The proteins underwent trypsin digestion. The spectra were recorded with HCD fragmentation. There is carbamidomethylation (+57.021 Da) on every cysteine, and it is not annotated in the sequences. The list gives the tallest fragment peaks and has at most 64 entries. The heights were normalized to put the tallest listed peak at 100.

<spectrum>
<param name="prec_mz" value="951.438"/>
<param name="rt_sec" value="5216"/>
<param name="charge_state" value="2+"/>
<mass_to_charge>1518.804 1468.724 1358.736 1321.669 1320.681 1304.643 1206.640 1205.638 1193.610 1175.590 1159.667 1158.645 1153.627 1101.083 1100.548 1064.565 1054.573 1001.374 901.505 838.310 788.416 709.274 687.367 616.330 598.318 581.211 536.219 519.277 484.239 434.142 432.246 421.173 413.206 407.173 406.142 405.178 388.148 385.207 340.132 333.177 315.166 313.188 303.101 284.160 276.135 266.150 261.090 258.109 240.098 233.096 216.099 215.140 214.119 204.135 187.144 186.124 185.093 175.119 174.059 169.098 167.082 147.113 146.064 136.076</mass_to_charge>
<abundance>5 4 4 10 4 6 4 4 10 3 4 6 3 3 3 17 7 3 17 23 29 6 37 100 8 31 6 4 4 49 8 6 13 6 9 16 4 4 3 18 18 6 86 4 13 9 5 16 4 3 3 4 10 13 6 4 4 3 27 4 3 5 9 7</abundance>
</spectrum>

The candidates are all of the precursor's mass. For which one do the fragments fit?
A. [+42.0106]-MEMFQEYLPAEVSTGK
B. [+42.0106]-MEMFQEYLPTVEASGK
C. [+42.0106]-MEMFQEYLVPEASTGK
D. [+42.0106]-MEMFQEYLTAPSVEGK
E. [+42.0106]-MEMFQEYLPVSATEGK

Answer: D

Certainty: 0.99
Fragment annotation:
Y immonium: 136.076
a1: 146.064
y1: 147.113
internal PS-18: 167.082
internal AP: 169.098
b1: 174.059
internal PS: 185.093
y2-18: 186.124
internal LT-28: 187.144
y2: 204.135
internal LT: 215.140
internal EM-28: 233.096
internal QE-18: 240.098
internal QE: 258.109
internal EM: 261.090
internal PSV-18: 266.150
internal FQ: 276.135
internal PSV: 284.160
b2: 303.101
y3-18: 315.166
y3: 333.177
internal FQE: 405.178
internal MFQ: 407.173
internal PSVE: 413.206
internal QEY: 421.173
y4: 432.246
b3: 434.142
y5: 519.277
internal EMFQ: 536.219
b4: 581.211
y6-18: 598.318
y6: 616.330
y7: 687.367
b5: 709.274
y8: 788.416
b6: 838.310
y9: 901.505
b7: 1001.374
y10: 1064.565
y11-18: 1175.590
y11: 1193.610
y12-17: 1304.643
y12: 1321.669
y13: 1468.724